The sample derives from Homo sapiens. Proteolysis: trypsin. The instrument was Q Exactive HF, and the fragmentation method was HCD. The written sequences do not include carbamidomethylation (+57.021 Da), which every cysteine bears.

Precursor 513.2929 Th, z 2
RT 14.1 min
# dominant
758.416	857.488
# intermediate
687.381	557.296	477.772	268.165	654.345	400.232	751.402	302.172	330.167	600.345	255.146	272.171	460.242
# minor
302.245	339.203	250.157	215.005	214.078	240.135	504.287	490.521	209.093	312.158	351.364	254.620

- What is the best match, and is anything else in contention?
  APVASK[Lactyl]GAPR
Posterior probability: 90%

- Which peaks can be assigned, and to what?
  272.171 (y2), 400.232 (y4), 600.345 (y5), 687.381 (y6), 758.416 (y7), 857.488 (y8), 477.772 (y9(2+)), 268.165 (b3), 339.203 (b4), 255.146 (y2-17), 250.157 (b3-18), 504.287 (precursor-18(2+))

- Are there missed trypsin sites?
  No site was missed.

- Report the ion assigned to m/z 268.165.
  At m/z 268.165: b3, corresponding to the first 3 residues (APV), charge 1+.